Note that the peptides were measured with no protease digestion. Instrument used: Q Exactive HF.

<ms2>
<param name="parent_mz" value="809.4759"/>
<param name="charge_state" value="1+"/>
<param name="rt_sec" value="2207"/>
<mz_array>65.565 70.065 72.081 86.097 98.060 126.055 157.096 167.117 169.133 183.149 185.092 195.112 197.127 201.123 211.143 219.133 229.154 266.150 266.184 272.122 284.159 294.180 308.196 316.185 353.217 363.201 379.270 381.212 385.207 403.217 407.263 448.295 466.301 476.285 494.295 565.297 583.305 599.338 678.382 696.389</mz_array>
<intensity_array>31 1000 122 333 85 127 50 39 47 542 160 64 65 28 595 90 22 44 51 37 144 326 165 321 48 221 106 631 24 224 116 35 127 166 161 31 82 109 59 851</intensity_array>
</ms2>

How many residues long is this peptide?
Number of residues: 8.

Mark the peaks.
y2 +SI 219.13; y3 +P 316.19; y4 +S 403.22; y6 +PV 599.34; y7 +P 696.39; b2 +IP 211.14; b3 +P 308.20; b4 +V 407.26; b5 +S 494.30; b7 +PS 678.38; y2-H2O 201.12; y4-H2O 385.21; b5-H2O 476.29; a2 183.15; a4 379.27; a5 466.30; int. SP-CO 157.10; int. PP-CO 167.12; int. PV-CO 169.13; int. SP 185.09; int. PP 195.11; int. PV 197.13; int. PVS-H2O 266.15; int. SPS 272.12; int. PVS 284.16; int. PPV 294.18; int. PPVS 381.21; int. PPVSPS 565.30; imm P 70.07; imm V 72.08; imm L/I 86.10

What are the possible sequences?
IPPVSPSI (good, 90%)

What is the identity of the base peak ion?
You are looking at imm P at m/z 70.065, which corresponds to the immonium ion of proline.

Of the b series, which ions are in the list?
b2, b3, b4, b5 and b7.